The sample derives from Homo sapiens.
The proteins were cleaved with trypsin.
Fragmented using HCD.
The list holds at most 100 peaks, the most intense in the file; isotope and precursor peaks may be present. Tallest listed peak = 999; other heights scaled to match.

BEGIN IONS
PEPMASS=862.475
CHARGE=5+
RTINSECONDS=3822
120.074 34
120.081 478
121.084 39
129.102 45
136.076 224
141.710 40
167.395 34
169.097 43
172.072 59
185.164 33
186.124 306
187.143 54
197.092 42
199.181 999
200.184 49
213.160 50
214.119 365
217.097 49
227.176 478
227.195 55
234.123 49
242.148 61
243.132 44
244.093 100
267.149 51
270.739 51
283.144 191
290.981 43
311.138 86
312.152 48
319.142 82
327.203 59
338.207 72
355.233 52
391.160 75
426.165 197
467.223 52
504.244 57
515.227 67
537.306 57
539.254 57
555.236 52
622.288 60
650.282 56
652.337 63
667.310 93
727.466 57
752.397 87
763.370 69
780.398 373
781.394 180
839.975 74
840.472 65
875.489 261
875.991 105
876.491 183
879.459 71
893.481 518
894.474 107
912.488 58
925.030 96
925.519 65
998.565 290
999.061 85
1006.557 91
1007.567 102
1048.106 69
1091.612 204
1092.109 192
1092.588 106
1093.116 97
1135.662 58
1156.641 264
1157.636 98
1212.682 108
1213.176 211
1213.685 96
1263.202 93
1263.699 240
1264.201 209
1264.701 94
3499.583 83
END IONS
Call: IIYFDQILVNVGNFFTLESVFVAPRKGIYSFSFHVIK (high)
PTMs: none | Explained intensity: 79% | Taxon: Homo sapiens | Order not fixed by the main ion series: Y3-F4, V9-F15, L17-E18, P24-K37
Ion assignments:
* 839.975 = y14²⁺
* 875.489 = y15²⁺
* 925.030 = y16²⁺
* 998.565 = y17²⁺
* 1048.106 = y18²⁺
* 1091.612 = y19²⁺
* 1212.682 = y21²⁺
* 1263.202 = y22²⁺
* 227.176 = b2
* 537.306 = b4
* 652.337 = b5
* 780.398 = b6
* 893.481 = b7
* 1006.557 = b8
* 129.102 = y1-H2O
* 763.370 = b6-NH3
* 199.181 = a2
* 752.397 = a6
* 169.097 = internal AP
* 172.072 = internal GN
* 185.164 = internal LV-CO
* 186.124 = internal KG
* 213.160 = internal LV
* 214.119 = internal VN
* 242.148 = internal QI
* 243.132 = internal LE
* 244.093 = internal DQ
* 283.144 = internal YF-CO
* 311.138 = internal YF
* 319.142 = internal GNF
* 327.203 = internal LVN
* 355.233 = internal QIL
* 391.160 = internal FDQ
* 426.165 = internal YFD
* 504.244 = internal FDQI
* 539.254 = internal IYFD
* 120.081 = F immonium
* 136.076 = Y immonium
* 121.084 = F immonium 13C
* 200.184 = a2 13C
* 840.472 = y14²⁺ 13C
* 875.991 = y15²⁺ 13C
* 876.491 = y15²⁺ 13C2
* 999.061 = y17²⁺ 13C
* 1007.567 = b8 13C
* 1092.109 = y19²⁺ 13C
* 1213.176 = y21²⁺ 13C
* 1213.685 = y21²⁺ 13C2
* 1263.699 = y22²⁺ 13C
* 1264.201 = y22²⁺ 13C2
* 1264.701 = y22²⁺ 13C3